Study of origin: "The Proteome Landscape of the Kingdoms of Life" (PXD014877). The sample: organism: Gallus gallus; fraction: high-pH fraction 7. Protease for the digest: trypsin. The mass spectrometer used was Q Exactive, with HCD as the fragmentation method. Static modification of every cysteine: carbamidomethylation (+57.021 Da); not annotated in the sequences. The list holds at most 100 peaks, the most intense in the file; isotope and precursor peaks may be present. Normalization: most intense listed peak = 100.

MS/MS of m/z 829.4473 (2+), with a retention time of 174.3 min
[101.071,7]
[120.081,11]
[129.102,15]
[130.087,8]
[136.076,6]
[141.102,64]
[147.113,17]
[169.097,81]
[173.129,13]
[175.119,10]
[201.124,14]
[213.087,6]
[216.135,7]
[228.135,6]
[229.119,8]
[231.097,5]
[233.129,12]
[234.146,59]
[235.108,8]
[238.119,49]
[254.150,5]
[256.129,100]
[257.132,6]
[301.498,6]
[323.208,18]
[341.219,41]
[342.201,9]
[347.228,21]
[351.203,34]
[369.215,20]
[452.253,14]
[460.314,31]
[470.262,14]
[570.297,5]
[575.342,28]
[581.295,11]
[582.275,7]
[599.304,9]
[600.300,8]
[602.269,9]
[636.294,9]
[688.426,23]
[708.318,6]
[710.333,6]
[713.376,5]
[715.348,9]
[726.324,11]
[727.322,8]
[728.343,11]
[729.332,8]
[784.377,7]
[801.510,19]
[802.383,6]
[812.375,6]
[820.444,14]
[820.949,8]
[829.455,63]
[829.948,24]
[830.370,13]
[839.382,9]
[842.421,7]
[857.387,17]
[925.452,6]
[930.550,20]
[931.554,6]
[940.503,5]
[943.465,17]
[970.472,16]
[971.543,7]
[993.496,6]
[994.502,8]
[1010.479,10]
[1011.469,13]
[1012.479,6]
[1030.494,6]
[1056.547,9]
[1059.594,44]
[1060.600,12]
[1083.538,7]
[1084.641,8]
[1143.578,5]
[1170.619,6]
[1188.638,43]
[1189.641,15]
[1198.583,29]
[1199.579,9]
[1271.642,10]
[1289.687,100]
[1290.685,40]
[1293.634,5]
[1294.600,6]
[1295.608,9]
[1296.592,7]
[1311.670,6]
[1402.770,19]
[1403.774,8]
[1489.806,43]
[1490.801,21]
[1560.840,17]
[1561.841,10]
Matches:
#1 PASITEEELLDLISK (prob. 0.90)
Modified residues: none | Precursor error: -1.3 ppm | Order not shown by the fragments: none
Fragment annotation: 129.102 = y1-H2O, 130.087 = y1-NH3, 141.102 = a2, 147.113 = y1, 169.097 = b2, 173.129 = internal SI-CO, 201.124 = internal SI, 213.087 = internal TE-H2O, 216.135 = y2-H2O, 228.135 = a3, 229.119 = internal LD, 231.097 = internal TE, 234.146 = y2, 238.119 = b3-H2O, 256.129 = b3, 257.132 = b3 iso1, 341.219 = a4, 342.201 = internal LLD, 347.228 = y3, 351.203 = b4-H2O, 369.215 = b4, 452.253 = b5-H2O, 460.314 = y4, 470.262 = b5, 575.342 = y5, 581.295 = b6-H2O, 599.304 = b6, 688.426 = y6, 710.333 = b7-H2O, 728.343 = b7, 801.510 = y7, 820.444 = precursor-H2O(2+), 820.949 = precursor-H2O(2+) iso1, 829.455 = precursor(2+), 839.382 = b8-H2O, 857.387 = b8, 930.550 = y8, 931.554 = y8 iso1, 970.472 = b9, 1059.594 = y9, 1060.600 = y9 iso1, 1170.619 = y10-H2O, 1188.638 = y10, 1189.641 = y10 iso1, 1198.583 = b11, 1199.579 = b11 iso1, 1289.687 = y11, 1290.685 = y11 iso1, 1311.670 = b12, 1402.770 = y12, 1403.774 = y12 iso1, 1489.806 = y13, 1490.801 = y13 iso1, 1560.840 = y14, 1561.841 = y14 iso1